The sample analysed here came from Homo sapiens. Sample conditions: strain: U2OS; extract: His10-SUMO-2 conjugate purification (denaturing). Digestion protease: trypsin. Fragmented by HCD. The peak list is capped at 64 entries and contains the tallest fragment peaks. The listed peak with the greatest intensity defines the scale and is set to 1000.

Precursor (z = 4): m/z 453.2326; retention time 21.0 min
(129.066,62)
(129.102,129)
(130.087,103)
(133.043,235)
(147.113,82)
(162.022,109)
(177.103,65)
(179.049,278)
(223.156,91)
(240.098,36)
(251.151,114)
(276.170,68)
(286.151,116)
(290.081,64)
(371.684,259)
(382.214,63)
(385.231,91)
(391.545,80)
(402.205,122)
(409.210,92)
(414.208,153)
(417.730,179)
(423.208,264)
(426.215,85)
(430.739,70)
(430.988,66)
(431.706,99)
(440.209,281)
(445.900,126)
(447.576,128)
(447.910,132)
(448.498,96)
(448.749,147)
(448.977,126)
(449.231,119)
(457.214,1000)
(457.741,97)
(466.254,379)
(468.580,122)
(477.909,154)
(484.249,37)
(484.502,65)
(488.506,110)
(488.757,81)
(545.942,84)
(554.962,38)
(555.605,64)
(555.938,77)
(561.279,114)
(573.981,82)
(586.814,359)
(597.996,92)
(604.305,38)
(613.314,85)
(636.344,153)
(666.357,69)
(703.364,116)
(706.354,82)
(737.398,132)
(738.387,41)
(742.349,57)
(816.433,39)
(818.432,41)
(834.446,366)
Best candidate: (+43.01)-RAADERHPPADRTFK, firm
Calculated monoisotopic mass: 1808.9030 Da | Precursor mass error: -1.0 ppm | Share of listed intensity explained: 48% | Protein match: E3 SUMO-protein ligase CBX4 (CBX4, O00257) | Taxon: Homo sapiens | Precursor neutral mass: 1808.901 Da
Matched peaks: 129.102 is y1-H2O, 130.087 is y1-NH3, 147.113 is y1, 276.170 is y4 2+, 286.151 is int(ER), 371.684 is b6 2+, 409.210 is y7-NH3 2+, 417.730 is y7 2+, 423.208 is int(ERH), 431.706 is b7-NH3 2+, 440.209 is b7 2+, 448.977 is precursor-NH3 4+, 449.231 is precursor-NH3 4+ isotope, 457.214 is b4, 457.741 is y8-NH3 2+, 466.254 is y8 2+, 666.357 is y5, 737.398 is y6, 742.349 is b6, 816.433 is y7-H2O, 834.446 is y7